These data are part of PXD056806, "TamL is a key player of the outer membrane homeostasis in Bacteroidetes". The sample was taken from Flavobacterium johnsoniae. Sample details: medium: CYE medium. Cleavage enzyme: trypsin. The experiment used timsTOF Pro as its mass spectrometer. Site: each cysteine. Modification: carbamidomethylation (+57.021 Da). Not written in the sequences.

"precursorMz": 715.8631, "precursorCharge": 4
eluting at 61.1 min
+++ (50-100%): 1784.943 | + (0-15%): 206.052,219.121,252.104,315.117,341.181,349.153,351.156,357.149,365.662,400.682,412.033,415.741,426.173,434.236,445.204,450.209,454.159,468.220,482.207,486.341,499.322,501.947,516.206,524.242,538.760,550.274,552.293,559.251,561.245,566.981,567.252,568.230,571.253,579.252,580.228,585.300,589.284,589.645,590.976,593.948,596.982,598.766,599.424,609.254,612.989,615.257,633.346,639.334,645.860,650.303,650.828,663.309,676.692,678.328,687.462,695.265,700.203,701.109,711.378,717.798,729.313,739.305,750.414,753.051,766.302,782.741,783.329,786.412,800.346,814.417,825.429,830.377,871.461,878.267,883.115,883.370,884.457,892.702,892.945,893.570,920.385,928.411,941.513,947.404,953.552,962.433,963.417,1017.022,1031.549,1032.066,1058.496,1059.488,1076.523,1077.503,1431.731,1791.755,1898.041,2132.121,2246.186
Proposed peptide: TNGNEVNAYIPGEGHNLQEHSIVLVR
Assignment confidence: high
Could also be: -
Theoretical neutral mass: 2859.4264 Da; Error: -1.1 ppm; Share of listed intensity explained: 54%; Bonds covered: 9 of 25; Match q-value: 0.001; Organism: Flavobacterium johnsoniae; Peptide ends: one end was not made by the enzyme; Stretches of unproven order: T1-N4, P11-S21, V23-R26
What each peak is: 486.341 = y4; 599.424 = y5; 1784.943 = y16; 1898.041 = y17; 633.346 = y17(3+); 2132.121 = y19; 711.378 = y19(3+); 2246.186 = y20; 825.429 = y22(3+); 516.206 = b5; 729.313 = b7; 800.346 = b8; 963.417 = b9; 645.860 = y11-NH3(2+); 884.457 = y16-NH3(2+); 783.329 = b8-NH3; 1058.496 = b10-H2O; 1059.488 = b10-NH3; 349.153 = int. NAY